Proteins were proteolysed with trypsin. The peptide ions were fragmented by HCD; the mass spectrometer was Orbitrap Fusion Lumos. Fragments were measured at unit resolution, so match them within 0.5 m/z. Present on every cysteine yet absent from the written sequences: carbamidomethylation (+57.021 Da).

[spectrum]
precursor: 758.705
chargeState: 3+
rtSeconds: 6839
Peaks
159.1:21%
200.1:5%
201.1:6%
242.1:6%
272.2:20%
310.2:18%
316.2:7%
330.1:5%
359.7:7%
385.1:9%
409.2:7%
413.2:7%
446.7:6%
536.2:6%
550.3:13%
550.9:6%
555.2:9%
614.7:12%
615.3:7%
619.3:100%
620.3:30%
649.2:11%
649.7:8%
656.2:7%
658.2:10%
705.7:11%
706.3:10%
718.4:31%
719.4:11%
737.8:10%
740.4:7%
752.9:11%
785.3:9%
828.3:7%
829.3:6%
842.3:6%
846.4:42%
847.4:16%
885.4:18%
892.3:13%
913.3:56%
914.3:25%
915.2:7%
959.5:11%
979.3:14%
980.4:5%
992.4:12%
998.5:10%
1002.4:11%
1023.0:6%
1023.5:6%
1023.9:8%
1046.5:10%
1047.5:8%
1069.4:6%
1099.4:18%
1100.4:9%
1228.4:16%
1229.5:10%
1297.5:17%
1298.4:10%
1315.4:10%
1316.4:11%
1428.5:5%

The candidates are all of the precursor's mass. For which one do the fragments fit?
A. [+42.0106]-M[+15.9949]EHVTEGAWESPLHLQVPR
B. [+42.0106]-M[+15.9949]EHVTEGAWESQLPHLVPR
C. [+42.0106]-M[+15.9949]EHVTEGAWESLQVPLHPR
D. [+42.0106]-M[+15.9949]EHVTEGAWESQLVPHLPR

The answer is C. Totals of matched b and y ions: 16 for A, 17 for B, 23 for C and 21 for D.

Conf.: near certain
Labelled peaks: {"159.1": "imm. W", "272.2": "y2", "310.2": "y5^2+", "359.7": "y6^2+", "409.2": "y3", "550.3": "b9^2+", "555.2": "b4", "614.7": "b10^2+", "619.3": "y5", "620.3": "y5 iso1", "649.2": "b11-H2O^2+", "656.2": "b5", "658.2": "b11^2+", "705.7": "b12-H2O^2+", "718.4": "y6", "719.4": "y6 iso1", "752.9": "p-H2O^3+", "785.3": "b6", "842.3": "b7", "846.4": "y7", "847.4": "y7 iso1", "913.3": "b8", "914.3": "b8 iso1", "959.5": "y8", "1002.4": "b17^2+", "1046.5": "y9", "1047.5": "y9 iso1", "1099.4": "b9", "1100.4": "b9 iso1", "1228.4": "b10", "1229.5": "b10 iso1", "1297.5": "b11-H2O", "1298.4": "b11-H2O iso1", "1315.4": "b11", "1428.5": "b12"}